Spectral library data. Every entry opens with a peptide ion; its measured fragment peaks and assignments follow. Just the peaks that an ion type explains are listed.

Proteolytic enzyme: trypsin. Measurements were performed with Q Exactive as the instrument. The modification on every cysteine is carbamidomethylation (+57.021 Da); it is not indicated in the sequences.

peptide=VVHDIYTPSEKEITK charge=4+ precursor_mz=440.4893
102.056/6 (imm(E))
110.072/36 (imm(H))
129.103/51 (y1-H2O)
130.087/16 (y1-NH3)
136.076/100 (imm(Y))
147.113/21 (y1)
171.150/8 (a2)
237.134/10 (y4-NH3^2)
248.162/12 (y2)
253.094/34 (int(HD))
336.205/7 (b3)
352.162/14 (int(VHD))
366.178/10 (int(HDI))
451.232/34 (b4)
465.247/5 (int(VHDI))
472.279/6 (y4-H2O)
474.221/5 (int(SEKE))
536.318/6 (a5)
564.314/13 (b5)
571.272/6 (int(PSEKE))
834.459/18 (y7)
931.510/29 (y8)
ID confidence: 0.99

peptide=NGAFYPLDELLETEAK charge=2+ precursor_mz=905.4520
129.102/6 (y1-H2O)
136.076/22 (imm(Y))
144.077/6 (a2)
147.113/7 (y1)
172.072/52 (b2)
183.149/16 (int(PL-CO))
211.145/6 (int(PL))
215.114/14 (a3)
218.150/11 (y2)
225.099/4 (b3-H2O)
226.084/18 (b3-NH3)
243.110/100 (b3)
243.133/4 (int(EL))
245.076/5 (int(DE))
326.171/22 (int(PLD))
329.183/4 (y3-H2O)
358.163/7 (int(LDE))
448.241/9 (y4)
455.215/28 (int(PLDE))
568.300/23 (int(PLDEL))
577.282/10 (y5)
681.383/7 (int(PLDELL))
690.370/13 (y6)
803.447/4 (y7)
932.487/4 (y8)
1047.527/4 (y9)
1257.673/20 (y11)
ID confidence: 0.99

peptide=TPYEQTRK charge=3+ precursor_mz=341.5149
129.102/18 (y1-H2O)
136.076/100 (imm(Y))
147.112/6 (y1)
171.113/6 (a2)
233.129/38 (int(PY-CO))
261.124/7 (int(PY))
286.189/4 (y2-NH3)
303.214/4 (y2)
322.179/8 (y5-H2O^2)
412.719/7 (y6^2)
461.245/5 (y7^2)
515.294/9 (y4-NH3)
532.323/12 (y4)
661.369/41 (y5)
824.424/19 (y6)
ID confidence: 0.99

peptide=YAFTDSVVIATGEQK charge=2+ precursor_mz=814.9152
120.081/100 (imm(F))
129.103/27 (y1-H2O)
130.087/13 (y1-NH3)
136.076/86 (imm(Y))
147.113/12 (y1)
187.108/6 (int(SV))
207.113/59 (a2)
217.082/5 (int(TD))
221.128/6 (int(FT-CO))
235.107/59 (b2)
249.123/11 (int(FT))
257.161/7 (y2-H2O)
258.144/17 (y2-NH3)
275.172/23 (y2)
359.157/5 (int(ATGE))
401.204/6 (int(DSVV))
461.237/22 (y4)
562.280/19 (y5)
633.322/46 (y6)
746.407/32 (y7)
845.481/39 (y8)
1031.567/8 (y10)
1146.598/7 (y11)
ID confidence: 0.99